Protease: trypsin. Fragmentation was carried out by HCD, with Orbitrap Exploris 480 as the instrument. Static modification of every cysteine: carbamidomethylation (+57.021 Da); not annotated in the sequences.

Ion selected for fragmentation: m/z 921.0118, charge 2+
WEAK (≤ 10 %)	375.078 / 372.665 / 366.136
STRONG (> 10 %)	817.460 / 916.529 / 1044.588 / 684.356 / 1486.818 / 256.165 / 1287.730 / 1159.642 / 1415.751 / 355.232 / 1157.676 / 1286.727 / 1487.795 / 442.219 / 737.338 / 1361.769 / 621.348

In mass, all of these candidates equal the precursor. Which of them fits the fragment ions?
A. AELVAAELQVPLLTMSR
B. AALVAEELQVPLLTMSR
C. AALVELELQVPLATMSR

B = AALVAEELQVPLLTMSR. Count of matched b and y ions: 6 for A, 9 for B and 3 for C.

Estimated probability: 99%
Identified fragments: y7 = 817.460, y8 +V = 916.529, y9 +Q = 1044.588, y10 +L = 1157.676, y11 +E = 1286.727, y12 +E = 1415.751, b3 +AAL = 256.165, b4 +V = 355.232, b7 +AEE = 684.356, y11 isotope = 1287.730